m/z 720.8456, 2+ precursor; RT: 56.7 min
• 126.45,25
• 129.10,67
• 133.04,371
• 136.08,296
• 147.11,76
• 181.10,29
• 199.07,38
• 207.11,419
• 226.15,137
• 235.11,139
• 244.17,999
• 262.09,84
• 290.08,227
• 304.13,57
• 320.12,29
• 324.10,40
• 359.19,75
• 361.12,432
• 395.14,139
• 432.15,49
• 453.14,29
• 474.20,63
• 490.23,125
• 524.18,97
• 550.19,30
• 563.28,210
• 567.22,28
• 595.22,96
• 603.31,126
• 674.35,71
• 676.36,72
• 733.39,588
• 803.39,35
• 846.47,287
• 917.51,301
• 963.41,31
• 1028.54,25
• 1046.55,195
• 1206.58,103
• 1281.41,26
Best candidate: AYC[Carbamidomethyl]EAIGLGFDPK (confidence 99%)
Elemental formula: C65H97N15O20S | Calculated mass: 1439.6755 Da | Precursor error: +0.8 ppm | Matched intensity: 90% | Bonds covered: 10 of 12 | Protein: P-loop containing nucleoside triphosphate hydrolase protein (SMACR_08099, A0A8S8ZKT5) | Position in protein: 264-276 | Neutral mass: 1439.677 Da
Marked peaks: 147.11 -> y1 | 244.17 -> y2 | 359.19 -> y3 | 563.28 -> y5 | 676.36 -> y6 | 733.39 -> y7 | 846.47 -> y8 | 917.51 -> y9 | 1046.55 -> y10 | 1206.58 -> y11 | 235.11 -> b2 | 395.14 -> b3 | 524.18 -> b4 | 595.22 -> b5 | 129.10 -> y1-H2O | 226.15 -> y2-H2O | 1028.54 -> y10-H2O | 207.11 -> a2 | 567.22 -> a5 | 262.09 -> int C[Carbamidomethyl]E-CO | 290.08 -> int C[Carbamidomethyl]E | 320.12 -> int GFD | 324.10 -> int YC[Carbamidomethyl] | 361.12 -> int C[Carbamidomethyl]EA | 453.14 -> int YC[Carbamidomethyl]E | 474.20 -> int C[Carbamidomethyl]EAI | 133.04 -> imm(C(cam)) | 136.08 -> imm(Y)

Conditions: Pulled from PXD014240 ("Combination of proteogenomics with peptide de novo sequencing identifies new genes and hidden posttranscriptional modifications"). Species: Sordaria macrospora. Sample conditions: strain: R19027 (wild type); genotype: wild type; genome: PRJNA391581; material: mycelium; time: 7 days; medium: BMM liquid medium; method: trypsin digestion, pH 8. Digestion protease: trypsin.